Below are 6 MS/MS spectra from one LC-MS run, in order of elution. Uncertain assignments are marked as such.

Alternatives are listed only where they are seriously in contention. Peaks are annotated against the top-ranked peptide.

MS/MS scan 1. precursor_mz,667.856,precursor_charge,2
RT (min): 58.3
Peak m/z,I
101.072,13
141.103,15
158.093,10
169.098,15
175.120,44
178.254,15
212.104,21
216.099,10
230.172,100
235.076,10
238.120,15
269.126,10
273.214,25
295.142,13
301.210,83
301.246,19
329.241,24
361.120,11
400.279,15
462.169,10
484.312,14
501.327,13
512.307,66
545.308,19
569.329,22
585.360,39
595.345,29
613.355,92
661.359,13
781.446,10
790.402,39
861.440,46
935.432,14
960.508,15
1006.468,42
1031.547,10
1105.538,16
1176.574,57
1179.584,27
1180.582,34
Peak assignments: 158.093 [y1-17]; 175.120 [y1]; 230.172 [intact tag]; 301.246 [a1]; 329.241 [b1]; 361.120 [internal-C(+57.02)EA]; 400.279 [b2]; 462.169 [internal-ATC(+57.02)E]; 501.327 [b3]; 545.308 [y5]; 661.359 [b4]; 790.402 [b5]; 861.440 [b6]; 935.432 [y8]; 960.508 [b7]; 1006.468 [y9]; 1031.547 [b8]
Candidate peptides:
1. (+229.16)-VATC(+57.02)EAVAER (99%)
Modifications: a TMT 6/10/11-plex tag on the N-terminus and carbamidomethylation on C4; Bonds covered: 9 of 9; Protein: 4Fe-4S ferredoxin, iron-sulphur binding, conserved site (Dhaf_3777, B8FRN3); Residues: 155-164; Protein's organism: Desulfitobacterium hafniense; Residues whose order the peaks leave open: none

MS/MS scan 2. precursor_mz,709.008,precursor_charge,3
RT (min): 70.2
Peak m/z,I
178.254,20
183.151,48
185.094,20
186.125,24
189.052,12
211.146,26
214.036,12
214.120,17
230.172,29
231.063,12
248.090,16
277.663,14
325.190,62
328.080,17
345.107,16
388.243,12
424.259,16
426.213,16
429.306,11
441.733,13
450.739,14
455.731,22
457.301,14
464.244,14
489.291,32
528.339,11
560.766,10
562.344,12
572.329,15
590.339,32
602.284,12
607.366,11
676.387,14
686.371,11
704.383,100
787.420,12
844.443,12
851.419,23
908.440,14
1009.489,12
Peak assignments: 230.172 [intact tag]; 231.063 [y2-17]; 248.090 [y2]; 325.190 [internal-PIN]; 345.107 [y3-17]; 388.243 [b2]; 424.259 [internal-PINV]; 489.291 [b3]; 562.344 [a4]; 572.329 [b4-18]; 590.339 [b4]; 676.387 [a5]; 686.371 [b5-18]; 704.383 [b5]; 787.420 [b6-64]; 844.443 [b7-64]; 851.419 [b6]; 908.440 [b7]; 1009.489 [b8]
Candidate peptides:
1. (+229.16)-TGTTNM(+15.99)GTETTPINVNND (90%)
Modifications: a TMT 6/10/11-plex tag on the N-terminus and oxidation on M6; Bonds covered: 8 of 17; Protein: Putative cell wall binding repeat 2-containing protein (Dhaf_4483, B8FWI6); Residues: 819-836; Protein's organism: Desulfitobacterium hafniense; Residues whose order the peaks leave open: T1-G2, E9-N16, N17-D18

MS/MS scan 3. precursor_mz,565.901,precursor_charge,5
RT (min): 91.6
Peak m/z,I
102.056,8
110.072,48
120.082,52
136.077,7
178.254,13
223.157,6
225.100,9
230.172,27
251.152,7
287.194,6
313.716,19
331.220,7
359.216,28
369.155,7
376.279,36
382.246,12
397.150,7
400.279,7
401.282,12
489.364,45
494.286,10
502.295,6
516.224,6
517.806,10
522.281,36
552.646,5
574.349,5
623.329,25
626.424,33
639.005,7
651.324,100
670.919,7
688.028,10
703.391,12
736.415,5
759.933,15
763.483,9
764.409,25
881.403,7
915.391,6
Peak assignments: 102.056 [imm E]; 110.072 [imm H]; 120.082 [imm F]; 136.077 [imm Y]; 223.157 [internal-HL-28]; 225.100 [internal-SH]; 230.172 [intact tag]; 251.152 [internal-HL]; 313.716 [y3^2]; 331.220 [a1]; 359.216 [b1]; 376.279 [y1]; 382.246 [y4^2]; 397.150 [internal-GDSH]; 489.364 [y2]; 494.286 [a2]; 517.806 [y7^2]; 522.281 [b2]; 552.646 [y12^3]; 574.349 [y8^2]; 623.329 [a3]; 626.424 [y3]; 639.005 [y15^3]; 651.324 [b3]; 688.028 [y16^3]; 703.391 [y10^2]; 736.415 [a4]; 759.933 [y11^2]; 763.483 [y4]; 764.409 [b4]
Candidate peptides:
1. (+229.16)-EYQ(+0.98)IFGDSHLEEIAAEHHLK(+229.16) (99%)
Modifications: a TMT 6/10/11-plex tag on the N-terminus, deamidation on Q3 and a TMT 6/10/11-plex tag on K20; Bonds covered: 14 of 19; Protein: Iron-sulfur cluster carrier protein (Dhaf_1985, B8FRB0); Residues: 219-238; Protein's organism: Desulfitobacterium hafniense; Residues whose order the peaks leave open: G6-S8, A14-E16

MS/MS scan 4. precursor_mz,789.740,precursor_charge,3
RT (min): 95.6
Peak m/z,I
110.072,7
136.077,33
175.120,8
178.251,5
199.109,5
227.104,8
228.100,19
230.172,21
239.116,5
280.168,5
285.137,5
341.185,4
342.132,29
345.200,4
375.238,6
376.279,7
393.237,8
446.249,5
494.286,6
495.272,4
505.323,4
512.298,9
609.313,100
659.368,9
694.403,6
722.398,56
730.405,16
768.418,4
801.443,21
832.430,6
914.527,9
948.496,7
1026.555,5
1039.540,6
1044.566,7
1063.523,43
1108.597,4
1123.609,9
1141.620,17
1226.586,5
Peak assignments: 110.072 [imm H]; 136.077 [imm Y]; 175.120 [y1]; 199.109 [internal-PE-28]; 227.104 [internal-PE]; 228.100 [internal-P(+15.99)N]; 230.172 [intact tag]; 239.116 [internal-HT]; 285.137 [internal-FH]; 341.185 [internal-P(+15.99)NL]; 342.132 [internal-PED]; 375.238 [y3]; 393.237 [b1]; 494.286 [b2]; 495.272 [y4-17]; 512.298 [y4]; 609.313 [b3]; 659.368 [y5]; 694.403 [a4]; 722.398 [b4]; 730.405 [y6]; 801.443 [y7]; 914.527 [y8]; 948.496 [b6]; 1063.523 [b7]; 1123.609 [y10-18]; 1141.620 [y10]; 1226.586 [b8]
Candidate peptides:
1. (+229.16)-YTDLPEDYP(+15.99)NLAAFHTVR (45%)

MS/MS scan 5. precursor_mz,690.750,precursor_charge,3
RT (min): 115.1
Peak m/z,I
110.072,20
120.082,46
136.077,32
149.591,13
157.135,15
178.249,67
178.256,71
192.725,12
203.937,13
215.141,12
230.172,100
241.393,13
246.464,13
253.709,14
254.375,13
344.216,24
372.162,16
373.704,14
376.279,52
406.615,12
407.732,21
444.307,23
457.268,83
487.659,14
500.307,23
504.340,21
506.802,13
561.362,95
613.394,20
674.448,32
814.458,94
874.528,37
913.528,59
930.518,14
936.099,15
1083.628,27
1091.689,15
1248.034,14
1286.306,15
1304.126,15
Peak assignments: 230.172 [intact tag]; 376.279 [y1]; 444.307 [b2]; 504.340 [y2]; 561.362 [y3]; 674.448 [y4]; 814.458 [b5]; 874.528 [y6]; 913.528 [b6]; 1083.628 [b8]
Candidate peptides:
1. (+229.16)-TLP(+15.99)EQVVALAELGQK(+229.16) (70%)

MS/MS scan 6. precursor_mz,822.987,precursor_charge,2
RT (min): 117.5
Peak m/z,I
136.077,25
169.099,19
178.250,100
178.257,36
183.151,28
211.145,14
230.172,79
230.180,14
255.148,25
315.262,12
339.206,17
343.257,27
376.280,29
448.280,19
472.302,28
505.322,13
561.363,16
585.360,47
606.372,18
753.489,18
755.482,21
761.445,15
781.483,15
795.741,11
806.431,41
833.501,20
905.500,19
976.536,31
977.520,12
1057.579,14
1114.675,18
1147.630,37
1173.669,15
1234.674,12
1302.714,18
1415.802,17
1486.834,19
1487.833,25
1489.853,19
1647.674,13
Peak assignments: 230.172 [intact tag]; 255.148 [y2-17]; 315.262 [a1]; 343.257 [b1]; 472.302 [b2]; 755.482 [y7]; 761.445 [b4]; 977.520 [b6]; 1057.579 [y9-17]; 1147.630 [b8]; 1173.669 [y10]; 1302.714 [y11]
Candidate peptides:
1. (+229.16)-LEVW(+3.99)ESLGIIPR (90%)
Modifications: a TMT 6/10/11-plex tag on the N-terminus and oxidation to kynurenine on W4; Bonds covered: 6 of 11; Protein: Carbon monoxide dehydrogenase (Dhaf_0882, B8FX59); Residues: 171-182; Protein's organism: Desulfitobacterium hafniense; Residues whose order the peaks leave open: V3-W4, L7-G8, I9-R12

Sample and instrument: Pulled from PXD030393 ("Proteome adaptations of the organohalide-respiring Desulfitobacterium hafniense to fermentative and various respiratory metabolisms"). Species: Desulfitobacterium hafniense DCB-2. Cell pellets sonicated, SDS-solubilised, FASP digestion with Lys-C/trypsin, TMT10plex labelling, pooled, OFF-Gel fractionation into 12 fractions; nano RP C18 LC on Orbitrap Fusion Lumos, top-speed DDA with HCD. Conditions of this sample: strain: DCB-2; material: cells; extract: OFF-Gel peptide fraction; fraction: 02. The protein sample was treated with trypsin for digestion. Note that the data were acquired on Orbitrap Fusion Lumos with HCD fragmentation.